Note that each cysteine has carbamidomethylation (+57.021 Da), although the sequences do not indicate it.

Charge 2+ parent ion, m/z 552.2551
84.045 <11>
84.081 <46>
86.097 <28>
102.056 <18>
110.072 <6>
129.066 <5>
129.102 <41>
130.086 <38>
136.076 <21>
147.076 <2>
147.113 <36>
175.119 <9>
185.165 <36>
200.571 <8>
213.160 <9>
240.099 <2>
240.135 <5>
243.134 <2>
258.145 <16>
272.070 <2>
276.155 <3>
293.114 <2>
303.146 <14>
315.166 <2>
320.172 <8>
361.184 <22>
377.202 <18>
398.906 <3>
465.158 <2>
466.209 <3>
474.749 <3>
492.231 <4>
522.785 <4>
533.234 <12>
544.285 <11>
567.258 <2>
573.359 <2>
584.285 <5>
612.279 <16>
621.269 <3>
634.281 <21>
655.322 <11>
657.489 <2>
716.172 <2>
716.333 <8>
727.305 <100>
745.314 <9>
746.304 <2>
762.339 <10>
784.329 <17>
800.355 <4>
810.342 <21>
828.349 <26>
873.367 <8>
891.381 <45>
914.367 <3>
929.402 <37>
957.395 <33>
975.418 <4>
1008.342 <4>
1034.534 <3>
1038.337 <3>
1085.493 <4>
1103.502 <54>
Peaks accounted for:
m/z 147.11: y(1) +K
m/z 276.16: y(2) +E
m/z 377.20: y(3) +T
m/z 492.23: y(4) +D
m/z 621.27: y(5) +E
m/z 784.33: y(6) +Y
m/z 320.17: b(2) +YR
m/z 612.28: b(4) +YE
m/z 727.31: b(5) +D
m/z 828.35: b(6) +T
m/z 957.40: b(7) +E
m/z 129.10: y(1)-H2O
m/z 130.09: y(1)-NH3
m/z 258.15: y(2)-H2O
m/z 303.15: b(2)-NH3
m/z 466.21: b(3)-NH3
m/z 810.34: b(6)-H2O
m/z 584.29: a(4)
m/z 800.36: a(6)
m/z 929.40: a(7)
m/z 1103.50: precursor
m/z 293.11: internal YE
m/z 84.05: immonium E-H2O
m/z 84.08: immonium K-NH3
m/z 102.06: immonium E
m/z 136.08: immonium Y
Ranking:
1) YRYEDTEK, probability 99%
Calculated monoisotopic mass: 1102.4931 Da | Mass error: +2.3 ppm | Explained intensity: 65% | Bond coverage: 6 of 7 | Order not fixed by the main ion series: Y1-R2

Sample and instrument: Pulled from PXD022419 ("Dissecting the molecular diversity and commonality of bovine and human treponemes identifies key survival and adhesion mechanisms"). Recorded for this sample: organism: Treponema phagedenis; material: cell pellet. Enzyme used for proteolysis: trypsin. Recorded on Q Exactive.